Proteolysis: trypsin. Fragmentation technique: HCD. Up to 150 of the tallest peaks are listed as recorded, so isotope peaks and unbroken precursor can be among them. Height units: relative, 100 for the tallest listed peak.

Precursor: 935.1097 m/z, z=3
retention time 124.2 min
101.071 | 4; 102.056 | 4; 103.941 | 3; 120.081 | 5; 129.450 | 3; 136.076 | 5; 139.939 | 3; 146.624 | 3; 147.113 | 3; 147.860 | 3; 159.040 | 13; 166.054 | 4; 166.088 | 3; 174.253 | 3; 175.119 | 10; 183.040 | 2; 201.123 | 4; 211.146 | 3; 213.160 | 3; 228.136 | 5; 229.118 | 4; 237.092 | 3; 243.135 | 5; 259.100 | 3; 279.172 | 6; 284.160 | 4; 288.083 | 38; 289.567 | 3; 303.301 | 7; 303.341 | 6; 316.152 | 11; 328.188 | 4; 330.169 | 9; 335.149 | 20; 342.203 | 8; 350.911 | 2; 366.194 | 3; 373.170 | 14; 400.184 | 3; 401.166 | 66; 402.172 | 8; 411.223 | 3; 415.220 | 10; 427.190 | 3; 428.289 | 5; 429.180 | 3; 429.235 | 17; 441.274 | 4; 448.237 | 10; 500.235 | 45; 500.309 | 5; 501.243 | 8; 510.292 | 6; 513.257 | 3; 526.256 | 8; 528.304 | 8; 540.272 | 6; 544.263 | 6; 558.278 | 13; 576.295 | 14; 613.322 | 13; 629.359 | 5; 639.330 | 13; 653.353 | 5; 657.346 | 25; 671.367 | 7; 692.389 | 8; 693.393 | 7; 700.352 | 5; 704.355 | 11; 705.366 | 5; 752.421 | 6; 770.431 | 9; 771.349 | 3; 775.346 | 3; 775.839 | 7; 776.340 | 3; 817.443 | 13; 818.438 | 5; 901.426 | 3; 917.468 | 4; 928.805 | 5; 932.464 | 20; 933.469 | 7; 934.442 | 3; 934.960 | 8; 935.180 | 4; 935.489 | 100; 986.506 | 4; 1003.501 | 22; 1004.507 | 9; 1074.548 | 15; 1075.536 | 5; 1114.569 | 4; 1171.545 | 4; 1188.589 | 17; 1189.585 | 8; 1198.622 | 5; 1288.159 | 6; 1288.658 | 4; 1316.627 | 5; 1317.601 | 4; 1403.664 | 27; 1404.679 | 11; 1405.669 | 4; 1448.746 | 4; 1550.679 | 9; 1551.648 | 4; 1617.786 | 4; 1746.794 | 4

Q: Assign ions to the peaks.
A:
- 101.071: imm(Q)
- 102.056: imm(E)
- 159.040: b1
- 175.119: y1
- 201.123: int. LS
- 213.160: int. IV
- 229.118: int. VE
- 243.135: int. EI
- 288.083: b2
- 316.152: int. SVE
- 335.149: y2
- 342.203: int. EIV
- 373.170: a3
- 401.166: b3
- 402.172: b3 isotope
- 448.237: y3
- 500.235: b4
- 501.243: b4 isotope
- 576.295: y4
- 613.322: b5
- 700.352: b6
- 704.355: y5
- 817.443: y6
- 932.464: y7
- 933.469: y7 isotope
- 1003.501: y8
- 1004.507: y8 isotope
- 1074.548: y9
- 1171.545: y10-NH3
- 1188.589: y10
- 1189.585: y10 isotope
- 1316.627: y11
- 1403.664: y12
- 1404.679: y12 isotope
- 1617.786: y14
- 1746.794: y15

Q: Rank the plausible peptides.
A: (+43.01)-DEIVLSGNSVEDVSQNAADLQQIC(+57.02)R
Estimated confidence: fairly confident

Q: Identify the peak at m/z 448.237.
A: The ion y3 accounts for m/z 448.237: the last 3 residues (ICR), charge 1+.

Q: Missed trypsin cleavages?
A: Missed cleavages: none.